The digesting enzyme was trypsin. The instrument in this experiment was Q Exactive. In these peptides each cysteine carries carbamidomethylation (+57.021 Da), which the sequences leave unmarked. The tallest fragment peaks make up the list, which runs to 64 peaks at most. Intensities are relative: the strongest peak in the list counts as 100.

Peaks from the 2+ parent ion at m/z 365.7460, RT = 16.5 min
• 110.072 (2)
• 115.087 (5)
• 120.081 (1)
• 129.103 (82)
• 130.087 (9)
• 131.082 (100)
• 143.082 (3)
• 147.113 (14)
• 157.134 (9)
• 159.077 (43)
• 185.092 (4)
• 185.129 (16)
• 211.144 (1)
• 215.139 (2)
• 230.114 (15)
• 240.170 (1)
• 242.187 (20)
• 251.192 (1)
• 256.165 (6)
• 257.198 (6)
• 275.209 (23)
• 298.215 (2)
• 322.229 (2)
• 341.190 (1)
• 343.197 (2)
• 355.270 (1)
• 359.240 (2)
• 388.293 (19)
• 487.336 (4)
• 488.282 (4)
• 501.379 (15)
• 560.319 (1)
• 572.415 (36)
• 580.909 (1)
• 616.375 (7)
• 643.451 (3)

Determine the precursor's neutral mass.
729.477 Da, i.e. (m/z − 1.00728) × 2.

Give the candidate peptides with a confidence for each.
1. SAALLKK (strong, 90%)
2. SAAILKK (very weak, 10%)
The I/L forms fit the peaks equally well.

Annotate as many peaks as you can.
[(115.09, "internal-AA-CO"), (129.10, "y1-H2O"), (130.09, "y1-NH3"), (131.08, "a2"), (143.08, "internal-AA"), (147.11, "y1"), (157.13, "internal-AL-CO"), (159.08, "b2"), (185.13, "internal-AL"), (230.11, "b3"), (242.19, "internal-LK"), (251.19, "y4 2+"), (256.17, "internal-AAL"), (257.20, "y2-H2O"), (275.21, "y2"), (298.22, "internal-ALL"), (322.23, "y6 2+"), (343.20, "b4"), (355.27, "internal-LLK"), (388.29, "y3"), (501.38, "y4"), (572.42, "y5"), (643.45, "y6")]

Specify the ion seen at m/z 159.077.
For m/z 159.077, the assignment is b2: the first 2 residues (SA), charge 1+.

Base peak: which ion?
What appears at m/z 131.082 is a2, namely the first 2 residues (SA), charge 1+, minus CO.

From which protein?
Iron-containing alcohol dehydrogenase (FUT82_07395, A0AAE6IT57, Treponema phagedenis), residues 48 to 54 (shared; other genes: 2).